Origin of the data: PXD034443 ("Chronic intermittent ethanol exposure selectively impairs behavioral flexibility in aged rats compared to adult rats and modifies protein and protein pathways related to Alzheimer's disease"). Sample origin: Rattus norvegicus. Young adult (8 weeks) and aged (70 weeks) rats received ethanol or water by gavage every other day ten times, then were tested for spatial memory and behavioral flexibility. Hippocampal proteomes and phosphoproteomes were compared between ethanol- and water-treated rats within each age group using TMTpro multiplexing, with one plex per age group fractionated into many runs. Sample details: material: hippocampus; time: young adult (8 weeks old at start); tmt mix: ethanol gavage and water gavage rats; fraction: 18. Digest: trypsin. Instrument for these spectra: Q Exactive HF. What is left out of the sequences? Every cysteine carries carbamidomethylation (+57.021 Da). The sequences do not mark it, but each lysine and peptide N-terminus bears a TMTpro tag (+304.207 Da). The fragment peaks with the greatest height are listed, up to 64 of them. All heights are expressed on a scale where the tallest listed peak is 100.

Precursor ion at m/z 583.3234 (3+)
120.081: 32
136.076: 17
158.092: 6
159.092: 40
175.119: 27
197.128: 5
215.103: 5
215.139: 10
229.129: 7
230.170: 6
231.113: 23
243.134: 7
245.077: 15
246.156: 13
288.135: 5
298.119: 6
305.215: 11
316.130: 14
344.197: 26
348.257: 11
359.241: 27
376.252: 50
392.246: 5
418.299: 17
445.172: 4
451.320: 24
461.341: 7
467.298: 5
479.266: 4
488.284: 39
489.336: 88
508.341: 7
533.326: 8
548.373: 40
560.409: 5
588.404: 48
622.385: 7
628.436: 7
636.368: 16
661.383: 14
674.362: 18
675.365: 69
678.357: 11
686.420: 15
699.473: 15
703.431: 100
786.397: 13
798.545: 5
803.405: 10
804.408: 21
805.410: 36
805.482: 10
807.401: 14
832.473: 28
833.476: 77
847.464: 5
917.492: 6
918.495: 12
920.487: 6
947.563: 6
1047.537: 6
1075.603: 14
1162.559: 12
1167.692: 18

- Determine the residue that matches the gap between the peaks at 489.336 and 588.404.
  Gap 99.068: valine (V), residue mass 99.068.

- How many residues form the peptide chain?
  It contains 12 residues.

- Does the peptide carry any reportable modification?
  No, there is none to report.

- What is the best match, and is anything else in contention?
  ALVDELEWEIAR (confidence 0.99)

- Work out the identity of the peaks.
  158.092 y1-NH3; 159.092 immonium W; 175.119 y1; 215.103 int VD; 215.139 int EL-CO; 229.129 y2-NH3; 243.134 int EL; 245.077 int DE; 246.156 y2; 288.135 int EW-CO; 298.119 int EW-H2O; 305.215 whole tag; 316.130 int EW; 348.257 a1; 359.241 y3; 376.252 b1; 445.172 int EWE; 461.341 a2; 488.284 y4; 489.336 b2; 560.409 a3; 588.404 b3; 674.362 y5; 703.431 b4; 803.405 y6; 832.473 b5

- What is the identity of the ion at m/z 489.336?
  The peak at m/z 489.336 comes from b2, that is, the first 2 residues (AL), charge 1+.